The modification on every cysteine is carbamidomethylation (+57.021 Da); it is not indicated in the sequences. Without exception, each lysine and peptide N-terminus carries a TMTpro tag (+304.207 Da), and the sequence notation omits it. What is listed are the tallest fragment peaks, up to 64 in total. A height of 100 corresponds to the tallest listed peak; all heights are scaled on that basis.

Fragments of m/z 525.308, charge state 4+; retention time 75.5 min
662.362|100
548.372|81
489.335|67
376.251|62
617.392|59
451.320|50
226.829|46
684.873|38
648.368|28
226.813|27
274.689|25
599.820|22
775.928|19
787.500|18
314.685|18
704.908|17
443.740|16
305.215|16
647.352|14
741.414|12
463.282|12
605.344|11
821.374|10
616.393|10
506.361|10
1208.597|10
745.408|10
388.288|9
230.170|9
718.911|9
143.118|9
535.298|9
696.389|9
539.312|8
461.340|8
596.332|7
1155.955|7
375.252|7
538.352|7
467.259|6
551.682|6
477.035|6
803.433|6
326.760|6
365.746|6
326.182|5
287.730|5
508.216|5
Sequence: ALQLGIEASNINPK, carrying a sodium ion in place of a proton (+21.982 Da) at an undetermined site, fairly high, 90%
Precursor neutral mass: 2097.203 Da
Fragment assignments: 274.689 y2++ | 305.215 intact tag | 376.251 b1 | 451.320 y1 | 461.340 a2 | 489.335 b2 | 548.372 y2 | 599.820 y8++ | 617.392 b3 | 647.352 y9-H2O++ | 684.873 y10++ | 741.414 y11++ | 787.500 b5

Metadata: The protease here was trypsin. Instrument used: Orbitrap Fusion Lumos.